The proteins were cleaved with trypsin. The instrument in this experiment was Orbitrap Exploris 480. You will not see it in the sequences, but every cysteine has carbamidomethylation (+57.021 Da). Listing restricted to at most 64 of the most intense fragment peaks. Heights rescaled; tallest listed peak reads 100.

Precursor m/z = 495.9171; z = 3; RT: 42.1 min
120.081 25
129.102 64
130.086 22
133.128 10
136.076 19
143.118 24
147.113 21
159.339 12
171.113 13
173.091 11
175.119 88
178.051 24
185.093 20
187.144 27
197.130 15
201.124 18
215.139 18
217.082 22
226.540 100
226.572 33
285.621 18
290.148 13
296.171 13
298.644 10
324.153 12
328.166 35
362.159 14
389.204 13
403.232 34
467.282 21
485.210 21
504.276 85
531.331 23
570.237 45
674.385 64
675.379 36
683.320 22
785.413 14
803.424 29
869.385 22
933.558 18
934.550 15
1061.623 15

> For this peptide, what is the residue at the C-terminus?
It is arginine (R).

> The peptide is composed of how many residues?
The peptide has 13 residues.

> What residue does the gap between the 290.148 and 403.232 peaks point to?
With a residue mass of 113.084, leucine or isoleucine (L/I) matches the gap of 113.084.

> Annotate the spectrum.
{"175.119": "y(1) +R", "290.148": "y(2) +D", "403.232": "y(3) +L", "504.276": "y(4) +T", "674.385": "y(6) +GL", "803.424": "y(7) +E", "171.113": "b(2) +VA", "570.237": "b(5) +HM(+15.99)D", "285.621": "b(5)²⁺", "683.320": "b(6) +I", "869.385": "b(8) +EG", "785.413": "y(7)-H2O", "143.118": "a(2)"}

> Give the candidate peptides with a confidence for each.
VAHM(+15.99)DIEGLTLDR
Conf.: very high, 99%

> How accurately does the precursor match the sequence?
Calculated m/z 495.9171 implies an error of +0.1 ppm.